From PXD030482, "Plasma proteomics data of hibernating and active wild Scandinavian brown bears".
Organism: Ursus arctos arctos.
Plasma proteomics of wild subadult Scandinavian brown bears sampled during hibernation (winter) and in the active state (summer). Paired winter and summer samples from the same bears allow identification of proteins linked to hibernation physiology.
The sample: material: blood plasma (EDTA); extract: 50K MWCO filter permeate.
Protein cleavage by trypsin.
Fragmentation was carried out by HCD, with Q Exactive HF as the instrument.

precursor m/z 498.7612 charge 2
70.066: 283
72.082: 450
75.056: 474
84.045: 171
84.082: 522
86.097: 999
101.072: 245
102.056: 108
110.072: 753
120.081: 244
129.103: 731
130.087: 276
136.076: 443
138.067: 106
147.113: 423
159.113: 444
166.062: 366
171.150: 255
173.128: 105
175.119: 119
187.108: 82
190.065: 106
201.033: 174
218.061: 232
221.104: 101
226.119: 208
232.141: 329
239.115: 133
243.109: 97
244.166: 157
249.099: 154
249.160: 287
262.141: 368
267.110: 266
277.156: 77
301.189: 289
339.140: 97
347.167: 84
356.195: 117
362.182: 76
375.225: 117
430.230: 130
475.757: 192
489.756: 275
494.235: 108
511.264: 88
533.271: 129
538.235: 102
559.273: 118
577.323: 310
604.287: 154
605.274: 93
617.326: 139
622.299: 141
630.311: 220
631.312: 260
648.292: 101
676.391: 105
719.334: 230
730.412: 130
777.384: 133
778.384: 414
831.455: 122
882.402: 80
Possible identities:
#1 (+27.99)-HTLNQIDK 90%
Chemical formula: C42H69N13O15
Theoretical neutral mass: 995.5036 Da
Precursor error: +4.2 ppm
Intensity explained: 47%
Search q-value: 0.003
From protein: Alpha-2-HS-glycoprotein (AHSG, A0A384D8Z2)
Measured neutral mass: 995.508 Da
Interpreted peaks: 84.045 (immonium Q-NH3), 84.082 (immonium K-NH3), 86.097 (immonium L/I), 101.072 (immonium Q), 110.072 (immonium H), 129.103 (y1-H2O), 130.087 (y1-NH3), 138.067 (a1), 147.113 (y1), 166.062 (b1), 239.115 (a2), 249.099 (b2-H2O), 262.141 (y2), 267.110 (b2), 356.195 (internal LNQ), 362.182 (b3-H2O), 375.225 (y3), 489.756 (prec-H2O^2), 494.235 (b4), 604.287 (b5-H2O), 605.274 (b5-NH3), 617.326 (y5), 622.299 (b5), 730.412 (y6), 831.455 (y7)